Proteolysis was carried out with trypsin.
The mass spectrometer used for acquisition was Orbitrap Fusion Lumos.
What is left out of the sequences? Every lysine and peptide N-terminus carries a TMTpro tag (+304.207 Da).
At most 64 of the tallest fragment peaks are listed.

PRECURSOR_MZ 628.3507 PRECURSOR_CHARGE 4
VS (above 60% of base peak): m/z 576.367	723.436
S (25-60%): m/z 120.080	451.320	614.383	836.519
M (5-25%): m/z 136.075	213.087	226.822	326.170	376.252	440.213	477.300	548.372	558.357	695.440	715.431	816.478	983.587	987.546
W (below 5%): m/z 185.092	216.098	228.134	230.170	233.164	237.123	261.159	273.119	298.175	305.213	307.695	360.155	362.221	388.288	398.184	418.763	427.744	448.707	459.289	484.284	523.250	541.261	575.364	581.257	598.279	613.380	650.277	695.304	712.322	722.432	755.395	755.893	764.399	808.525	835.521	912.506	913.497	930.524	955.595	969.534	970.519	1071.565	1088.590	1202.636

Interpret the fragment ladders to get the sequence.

The neutral mass is 2509.374 Da for the 4+ precursor at m/z 628.3507.

The y-ion series, read from the C-terminus, with a start of 19.018 (water plus a proton):
y1 451.320: +432.302 = K(+304.21)
y2 614.383: +163.063 = Y
y3 715.431: +101.048 = T
y4 816.478: +101.047 = T
y5 930.524: +114.046 = N
y6 987.546: +57.022 = G
y7 1088.590: +101.044 = T
y8 1202.636: +114.046 = N
Going from the last y ion to the whole peptide (MH+): 1307.74 = an open gap

b ladder as read from the N-terminus, with a proton (1.007) as the base:
b1 376.252: +375.245 = A with the terminal +304.21
b2 477.300: +101.048 = T
b3 576.367: +99.067 = V
b4 723.436: +147.069 = F
b5 836.519: +113.083 = L/I
b6 983.587: +147.068 = F

From b 983.587, y 1202.636 and the neutral mass: 325.17 = an open gap

So far the sequence reads ATVFLF[325.17 Da]NTGNTTYK, with masses in place of the unread parts. L stands for leucine or isoleucine, which have the same mass.

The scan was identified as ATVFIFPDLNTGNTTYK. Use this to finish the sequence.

325.17 = PDL (calculated 325.164)
Whole peptide: calculated 2509.371 Da, measured 2509.374.

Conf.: 0.99
Fragment assignments: 451.320 = y_1, 614.383 = y_2, 307.695 = y_2++, 715.431 = y_3, 816.478 = y_4, 930.524 = y_5, 987.546 = y_6, 1088.590 = y_7, 1202.636 = y_8, 764.399 = y_11++, 376.252 = b_1, 477.300 = b_2, 576.367 = b_3, 723.436 = b_4, 836.519 = b_5, 983.587 = b_6, 912.506 = y_5-H2O, 913.497 = y_5-NH3, 969.534 = y_6-H2O, 970.519 = y_6-NH3, 1071.565 = y_7-NH3, 755.395 = y_11-H2O++, 755.893 = y_11-NH3++, 459.289 = b_2-H2O, 558.357 = b_3-H2O, 548.372 = a_3, 695.440 = a_4, 808.525 = a_5, 955.595 = a_6, 185.092 = int. PD-CO, 213.087 = int. PD, 216.098 = int. NT, 228.134 = int. LN, 233.164 = int. FI-CO, 261.159 = int. FI, 273.119 = int. NTG, 326.170 = int. PDL, 360.155 = int. FPD, 440.213 = int. PDLN, 541.261 = int. PDLNT, 598.279 = int. PDLNTG, 120.080 = immonium F, 136.075 = immonium Y, 305.213 = intact tag